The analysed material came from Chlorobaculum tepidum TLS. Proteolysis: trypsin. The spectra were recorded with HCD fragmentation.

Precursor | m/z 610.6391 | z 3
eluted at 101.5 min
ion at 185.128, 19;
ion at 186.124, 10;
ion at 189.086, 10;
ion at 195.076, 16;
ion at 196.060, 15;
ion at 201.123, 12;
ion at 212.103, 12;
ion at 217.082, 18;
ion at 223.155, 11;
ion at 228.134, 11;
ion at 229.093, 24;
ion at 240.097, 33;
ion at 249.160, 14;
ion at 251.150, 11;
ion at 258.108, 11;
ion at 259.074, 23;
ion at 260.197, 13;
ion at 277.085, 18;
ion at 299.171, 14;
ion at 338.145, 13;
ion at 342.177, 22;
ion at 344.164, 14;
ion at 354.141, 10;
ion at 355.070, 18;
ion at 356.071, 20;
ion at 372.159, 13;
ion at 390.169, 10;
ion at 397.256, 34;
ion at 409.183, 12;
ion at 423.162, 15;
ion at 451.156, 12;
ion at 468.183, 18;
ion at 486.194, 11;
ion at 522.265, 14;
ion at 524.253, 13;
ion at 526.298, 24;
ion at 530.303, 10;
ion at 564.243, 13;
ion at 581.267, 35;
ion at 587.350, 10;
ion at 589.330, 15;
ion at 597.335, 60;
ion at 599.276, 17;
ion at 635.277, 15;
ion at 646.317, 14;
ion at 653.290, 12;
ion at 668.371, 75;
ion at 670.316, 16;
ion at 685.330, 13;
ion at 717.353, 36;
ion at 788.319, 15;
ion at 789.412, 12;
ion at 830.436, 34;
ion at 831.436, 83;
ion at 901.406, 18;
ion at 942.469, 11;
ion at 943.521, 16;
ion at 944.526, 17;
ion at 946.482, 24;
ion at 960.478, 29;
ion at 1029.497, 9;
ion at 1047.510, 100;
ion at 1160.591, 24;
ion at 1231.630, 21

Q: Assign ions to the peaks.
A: 260.20 y2 +IK, 397.26 y3 +H, 526.30 y4 +E, 597.34 y5 +A, 299.17 y5++, 668.37 y6 +A, 831.44 y7 +Y, 960.48 y8 +E, 1047.51 y9 +S, 524.25 y9++, 1160.59 y10 +I, 1231.63 y11 +A, 258.11 b2 +EQ, 486.19 b4 +NN, 599.28 b5 +L, 670.32 b6 +A, 942.47 y8-H2O, 1029.50 y9-H2O, 240.10 b2-H2O, 354.14 b3-H2O, 468.18 b4-H2O, 581.27 b5-H2O, 653.29 b6-NH3, 185.13 LA internal, 189.09 SE-CO internal, 201.12 IS internal, 217.08 SE internal, 223.16 HI-CO internal, 228.13 NL internal, 229.09 NN internal, 251.15 HI internal, 338.15 AEH internal, 342.18 NNL internal, 409.18 AAEH internal

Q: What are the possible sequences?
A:
1. EQNNLAISEYAAEHIK (confidence 0.99)

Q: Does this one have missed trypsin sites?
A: Missed sites: 0.